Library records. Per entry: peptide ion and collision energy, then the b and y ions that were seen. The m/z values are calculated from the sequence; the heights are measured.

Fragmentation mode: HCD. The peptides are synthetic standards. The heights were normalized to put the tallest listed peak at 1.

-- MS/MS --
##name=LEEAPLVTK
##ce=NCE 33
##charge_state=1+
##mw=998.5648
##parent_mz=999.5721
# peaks
[147.113,0.06] (y1)
[243.134,0.27] (b2)
[248.160,0.17] (y2)
[347.229,0.24] (y3)
[372.177,0.24] (b3)
[443.214,0.23] (b4)
[460.313,0.03] (y4)
[540.266,0.16] (b5)
[557.366,1.00] (y5)
[628.403,0.19] (y6)
[653.350,0.19] (b6)
[752.419,0.17] (b7)
[757.445,0.11] (y7)
[853.467,0.04] (b8)

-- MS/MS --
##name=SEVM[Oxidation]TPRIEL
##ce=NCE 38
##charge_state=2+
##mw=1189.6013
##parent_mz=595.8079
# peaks
[132.102,0.09] (y1)
[217.082,1.00] (b2)
[314.195,0.02] (y5 2+)
[316.150,0.17] (b3)
[374.229,0.01] (y3)
[463.186,0.02] (b4)
[530.330,0.08] (y4)
[627.382,0.80] (y5)
[728.430,0.63] (y6)
[817.387,0.02] (b7)
[875.466,0.40] (y7)
[974.534,0.13] (y8)

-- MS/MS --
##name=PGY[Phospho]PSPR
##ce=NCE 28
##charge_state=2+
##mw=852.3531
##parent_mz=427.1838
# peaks
[155.081,0.24] (b2)
[175.119,0.10] (y1)
[228.632,0.01] (y4 2+)
[272.172,0.11] (y2)
[359.204,0.05] (y3)
[378.657,0.01] (y6 2+)
[398.111,0.28] (b3)
[456.257,0.65] (y4)
[582.196,0.06] (b5)
[699.286,0.23] (y5)
[756.308,1.00] (y6)

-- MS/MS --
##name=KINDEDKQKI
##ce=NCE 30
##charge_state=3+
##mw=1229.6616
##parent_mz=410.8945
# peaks
[132.102,0.64] (y1)
[242.186,0.18] (b2)
[258.679,0.21] (y4 2+)
[260.197,0.18] (y2)
[316.192,0.39] (y5 2+)
[356.229,0.11] (b3)
[380.714,0.18] (y6 2+)
[388.255,0.18] (y3)
[438.227,0.11] (y7 2+)
[471.256,0.39] (b4)
[486.243,0.21] (b8 2+)
[495.249,1.00] (y8 2+)
[516.350,0.29] (y4)
[550.291,0.29] (b9 2+)
[551.791,0.75] (y9 2+)
[715.326,0.18] (b6)
[843.421,0.18] (b7)
[971.479,0.25] (b8)
[989.490,0.39] (y8)

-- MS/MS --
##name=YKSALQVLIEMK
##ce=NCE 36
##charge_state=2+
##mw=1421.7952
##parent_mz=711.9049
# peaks
[147.113,0.43] (y1)
[278.153,0.86] (y2)
[292.166,0.64] (b2)
[379.198,0.19] (b3)
[407.196,0.38] (y3)
[450.235,0.07] (b4)
[520.280,0.55] (y4)
[563.319,0.09] (b5)
[630.373,0.18] (y11 2+)
[633.364,0.54] (y5)
[691.377,0.08] (b6)
[732.432,0.30] (y6)
[790.446,0.15] (b7)
[860.491,0.29] (y7)
[903.530,0.15] (b8)
[973.575,0.27] (y8)
[1016.614,0.04] (b9)
[1044.612,0.22] (y9)
[1131.644,1.00] (y10)
[1145.656,0.03] (b10)

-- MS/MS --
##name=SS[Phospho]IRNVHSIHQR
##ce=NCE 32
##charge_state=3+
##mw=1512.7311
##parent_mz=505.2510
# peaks
[175.119,0.12] (y1)
[220.622,0.12] (y3 2+)
[277.164,0.05] (y4 2+)
[303.178,0.14] (y2)
[320.680,0.22] (y5 2+)
[389.209,0.25] (y6 2+)
[438.744,0.02] (y7 2+)
[440.236,0.62] (y3)
[495.765,0.02] (y8 2+)
[553.320,0.37] (y4)
[573.816,0.03] (y9 2+)
[630.358,0.04] (y10 2+)
[640.353,1.00] (y5)
[777.411,0.10] (y6)

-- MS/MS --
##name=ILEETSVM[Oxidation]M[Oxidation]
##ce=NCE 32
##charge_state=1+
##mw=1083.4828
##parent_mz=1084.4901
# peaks
[166.053,0.05] (y1)
[227.175,0.10] (b2)
[313.089,1.00] (y2)
[356.218,0.08] (b3)
[412.157,0.19] (y3)
[485.261,0.08] (b4)
[499.189,0.11] (y4)
[586.308,0.04] (b5)
[600.237,0.06] (y5)
[673.340,0.03] (b6)
[729.279,0.03] (y6)
[772.409,0.03] (b7)
[858.322,0.02] (y7)